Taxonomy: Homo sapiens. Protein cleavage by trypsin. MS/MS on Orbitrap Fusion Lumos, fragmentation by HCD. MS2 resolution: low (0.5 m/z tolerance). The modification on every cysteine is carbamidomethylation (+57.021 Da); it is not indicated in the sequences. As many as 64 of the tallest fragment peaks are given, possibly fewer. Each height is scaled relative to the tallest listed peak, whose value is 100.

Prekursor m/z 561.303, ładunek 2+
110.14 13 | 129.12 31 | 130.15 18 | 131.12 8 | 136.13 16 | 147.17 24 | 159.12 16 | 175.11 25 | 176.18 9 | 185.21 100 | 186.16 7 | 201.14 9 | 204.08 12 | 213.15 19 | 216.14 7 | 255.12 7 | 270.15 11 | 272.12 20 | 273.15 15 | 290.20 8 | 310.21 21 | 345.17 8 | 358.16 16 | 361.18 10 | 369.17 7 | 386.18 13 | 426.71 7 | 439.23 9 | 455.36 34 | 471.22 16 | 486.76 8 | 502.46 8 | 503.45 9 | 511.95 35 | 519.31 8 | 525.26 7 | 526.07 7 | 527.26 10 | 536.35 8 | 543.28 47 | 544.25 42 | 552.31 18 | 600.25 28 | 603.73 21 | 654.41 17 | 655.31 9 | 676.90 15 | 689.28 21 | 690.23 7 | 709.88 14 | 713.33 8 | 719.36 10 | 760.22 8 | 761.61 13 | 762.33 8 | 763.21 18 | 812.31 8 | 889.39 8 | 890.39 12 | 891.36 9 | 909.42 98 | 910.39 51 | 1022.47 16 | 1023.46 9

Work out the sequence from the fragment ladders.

Precursor neutral mass is 1120.591 Da (m/z 561.303, charge state 2+).

y ladder, read from the C-terminal end, beginning with water plus a proton (19.018):
y1 147.17: +128.15 = K/Q
y2 310.21: +163.04 = Y
y3 439.23: +129.02 = E
y5 689.28: +250.05 = tentatively H + L/I, or S + Y, order unknown
y7 909.42: +220.14 = tentatively G + Y, order unknown
y8 1022.47: +113.05 = L/I
Gap between the last y ion and the whole peptide (MH+): 99.13 = V

b ions: N-terminus first, starting mass one proton (1.007):
b2 213.15: +212.14 = tentatively D + P, or L/I + V, order unknown
b3 270.15: +57.00 = G
b ion 812.31: +542.16 = an unassigned stretch
Remainder from the last b ion to MH+ minus water: 291.28 = tentatively C(+57.02) + M, or K/Q + Y, order unknown

From b 270.15, y 689.28 and the neutral mass: 163.18 = Y

The steps fix VLGY<250.05>EY(K/Q), where a mass stands for residues that they leave open. Read L as L or I.

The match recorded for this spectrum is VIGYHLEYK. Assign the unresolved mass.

- HL: calculated 250.143, observed 250.05
Peptide mass: 1120.592 Da (calculated).

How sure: confident, 99%
Marked peaks: a2 185.21, y7 909.42, y7 isotope 910.39, y8^2 511.95, y7^2 455.36, y1-18 129.12, y1 147.17, y2 310.21, y5 689.28, b2 213.15, immonium Y 136.13, y8 1022.47, immonium H 110.14, b3 270.15, y3 439.23, y8 isotope 1023.46, b7 812.31, y5^2 345.17, y6^2 426.71, y5 isotope 690.23